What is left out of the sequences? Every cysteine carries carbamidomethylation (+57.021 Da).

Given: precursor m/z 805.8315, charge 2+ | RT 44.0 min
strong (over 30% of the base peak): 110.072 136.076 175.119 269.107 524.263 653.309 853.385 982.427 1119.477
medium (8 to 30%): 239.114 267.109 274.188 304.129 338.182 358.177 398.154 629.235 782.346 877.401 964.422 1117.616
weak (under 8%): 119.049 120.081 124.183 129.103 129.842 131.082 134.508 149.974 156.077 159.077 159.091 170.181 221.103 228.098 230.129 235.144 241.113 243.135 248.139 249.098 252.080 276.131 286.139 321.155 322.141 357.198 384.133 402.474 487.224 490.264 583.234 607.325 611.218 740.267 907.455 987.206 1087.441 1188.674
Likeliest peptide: ASSN(+0.98)MHEAEEWYR - 99%
Modifications: deamidation on N4; Chemical formula: C68H95N19O25S; Precursor mass error: +1.1 ppm; Explained intensity: 76%; Cleavages seen: 9 of 12; Protein match: Glial fibrillary acidic protein (GFAP, P14136); Protein positions: 246-258; Measured neutral mass: 1609.648 Da
Explained peaks: 175.119 = y1+ | 338.182 = y2+ | 524.263 = y3+ | 653.309 = y4+ | 782.346 = y5+ | 853.385 = y6+ | 982.427 = y7+ | 1119.477 = y8+ | 159.077 = b2+ | 629.235 = b6+ | 321.155 = y2-NH3+ | 964.422 = y7-H2O+ | 228.098 = b3-H2O+ | 740.267 = b7-H2O+ | 131.082 = a2+ | 239.114 = internal HE-CO | 241.113 = internal MH-CO | 249.098 = internal HE-H2O | 267.109 = internal HE | 269.107 = internal MH | 384.133 = internal N(+0.98)MH | 110.072 = Imm-H | 136.076 = Imm-Y | 159.091 = Imm-W

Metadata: The specimen is from Homo sapiens. Fragmentation | HCD.